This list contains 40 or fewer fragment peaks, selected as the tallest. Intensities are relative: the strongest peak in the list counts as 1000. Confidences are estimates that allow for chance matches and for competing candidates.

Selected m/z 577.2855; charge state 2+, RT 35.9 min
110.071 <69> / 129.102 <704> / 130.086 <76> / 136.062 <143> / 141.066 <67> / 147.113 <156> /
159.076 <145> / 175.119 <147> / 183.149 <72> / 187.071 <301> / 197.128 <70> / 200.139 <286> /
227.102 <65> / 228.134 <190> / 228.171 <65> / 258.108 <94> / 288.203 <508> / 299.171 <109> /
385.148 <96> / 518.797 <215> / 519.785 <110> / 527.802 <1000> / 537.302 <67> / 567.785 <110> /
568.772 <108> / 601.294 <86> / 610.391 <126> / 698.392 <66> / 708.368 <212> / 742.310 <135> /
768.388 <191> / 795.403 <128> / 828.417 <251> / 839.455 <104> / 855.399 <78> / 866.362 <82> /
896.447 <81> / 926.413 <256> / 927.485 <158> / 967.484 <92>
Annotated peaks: 175.119: y1 | 228.171: b2 | 288.203: y2 | 568.772: parent-NH3 2+ | 601.294: y5-H3PO4 | 768.388: b7-H3PO4 | 828.417: y7-H3PO4 | 866.362: b7 | 927.485: y8-H3PO4
Putative IDs:
1. KVNIDT[+79.9663]DLR, probability 99%
PTMs: phosphorylation on T6; Monoisotopic mass: 1152.5540 Da; Precursor mass error: +2.1 ppm; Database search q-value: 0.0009; Protein match: Fructose-bisphosphate aldolase (fba, Q9I5Y1); Position in protein: 273-281; Organism: Pseudomonas aeruginosa; Measured neutral mass: 1152.556 Da; Order not fixed by the main ion series: K1-V2, N3-D7

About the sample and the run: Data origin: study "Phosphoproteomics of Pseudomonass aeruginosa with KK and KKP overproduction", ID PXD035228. Species: Pseudomonas aeruginosa PAO1. Sample details: strain: PAO1; genotype: overexpression of pfkA-pfkB-pfpC (KKP) from pHERD20T; treatment: L-arabinose induction; medium: LB with ampicillin. Digestion enzyme: trypsin. Recorded with HCD fragmentation (instrument: Q Exactive HF).